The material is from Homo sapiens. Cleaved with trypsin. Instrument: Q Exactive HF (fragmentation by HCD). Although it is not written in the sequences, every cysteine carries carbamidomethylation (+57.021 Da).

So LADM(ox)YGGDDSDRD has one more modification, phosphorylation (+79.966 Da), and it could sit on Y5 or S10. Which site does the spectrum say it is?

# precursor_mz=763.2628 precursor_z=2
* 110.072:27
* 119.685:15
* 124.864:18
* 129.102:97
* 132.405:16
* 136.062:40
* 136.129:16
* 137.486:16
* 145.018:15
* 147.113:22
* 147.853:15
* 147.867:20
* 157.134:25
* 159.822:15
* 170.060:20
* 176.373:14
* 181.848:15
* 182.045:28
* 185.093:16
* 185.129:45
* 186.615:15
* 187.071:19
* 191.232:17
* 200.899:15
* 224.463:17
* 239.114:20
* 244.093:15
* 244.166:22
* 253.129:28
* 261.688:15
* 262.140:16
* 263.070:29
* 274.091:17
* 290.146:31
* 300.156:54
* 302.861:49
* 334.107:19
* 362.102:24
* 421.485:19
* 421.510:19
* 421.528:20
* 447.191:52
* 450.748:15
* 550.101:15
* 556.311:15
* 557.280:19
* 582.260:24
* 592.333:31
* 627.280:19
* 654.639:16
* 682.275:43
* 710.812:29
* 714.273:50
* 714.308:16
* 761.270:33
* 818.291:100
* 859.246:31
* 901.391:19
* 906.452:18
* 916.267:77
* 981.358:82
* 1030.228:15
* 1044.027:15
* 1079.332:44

Fits S10, not Y5: y7 at 859.246 and y8 at 916.267. Modified at S10: LADM(ox)YGGDDS(ph)DRD.

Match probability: 0.99
Fragment annotation:
* 157.134 = a2
* 185.129 = b2
* 290.146 = y2
* 300.156 = b3
* 334.107 = ADM(ox) internal
* 447.191 = b4
* 714.273 = prec-98^2+
* 761.270 = y7-98
* 818.291 = y8-98
* 859.246 = y7
* 916.267 = y8
* 981.358 = y9-98
* 1079.332 = y9